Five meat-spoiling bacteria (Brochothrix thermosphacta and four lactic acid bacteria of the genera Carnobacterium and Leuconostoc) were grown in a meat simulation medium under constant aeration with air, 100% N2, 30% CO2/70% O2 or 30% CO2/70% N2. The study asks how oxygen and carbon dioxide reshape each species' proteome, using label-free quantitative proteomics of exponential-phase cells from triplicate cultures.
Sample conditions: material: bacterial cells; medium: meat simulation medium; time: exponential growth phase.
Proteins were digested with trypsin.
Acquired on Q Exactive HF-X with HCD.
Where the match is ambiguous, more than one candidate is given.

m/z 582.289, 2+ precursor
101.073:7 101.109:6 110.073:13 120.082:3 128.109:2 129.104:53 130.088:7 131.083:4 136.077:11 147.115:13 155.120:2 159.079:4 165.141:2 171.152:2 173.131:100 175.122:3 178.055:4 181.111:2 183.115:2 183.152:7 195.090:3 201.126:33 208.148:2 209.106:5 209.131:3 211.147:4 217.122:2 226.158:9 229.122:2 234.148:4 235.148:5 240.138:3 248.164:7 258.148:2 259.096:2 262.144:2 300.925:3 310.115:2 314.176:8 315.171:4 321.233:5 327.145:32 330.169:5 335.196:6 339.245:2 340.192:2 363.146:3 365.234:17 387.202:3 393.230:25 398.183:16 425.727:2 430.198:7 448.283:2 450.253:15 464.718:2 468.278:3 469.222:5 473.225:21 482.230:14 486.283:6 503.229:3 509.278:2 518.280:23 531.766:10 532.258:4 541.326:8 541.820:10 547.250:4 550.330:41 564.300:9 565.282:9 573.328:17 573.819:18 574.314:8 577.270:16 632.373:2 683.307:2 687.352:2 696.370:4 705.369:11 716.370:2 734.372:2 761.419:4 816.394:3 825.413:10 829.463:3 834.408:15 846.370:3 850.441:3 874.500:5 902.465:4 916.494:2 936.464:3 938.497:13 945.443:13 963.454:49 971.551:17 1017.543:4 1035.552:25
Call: TVEEKFDN(-17.03)AK, probability 75%; something else, probability 25%
Precursor neutral mass: 1162.563 Da
Annotation: a2+ = 173.13 | y1-H2O+ = 129.10 | y8+ = 963.45 | b2+ = 201.13 | y8-H2O++ = 473.23 | y5+ = 577.27 | y7+ = 834.41 | y8++ = 482.23 | y8-H2O+ = 945.44 | y1+ = 147.12 | y6+ = 705.37 | y9++ = 531.77 | y1-NH3+ = 130.09 | y4+ = 430.20 | imm(K) = 101.11 | b3+ = 330.17 | y3+ = 315.17 | y7-H2O+ = 816.39 | imm(F) = 120.08 | b6-H2O+ = 716.37 | b6+ = 734.37 | b8-H2O++ = 464.72 | y6-H2O+ = 687.35 | b2-H2O+ = 183.12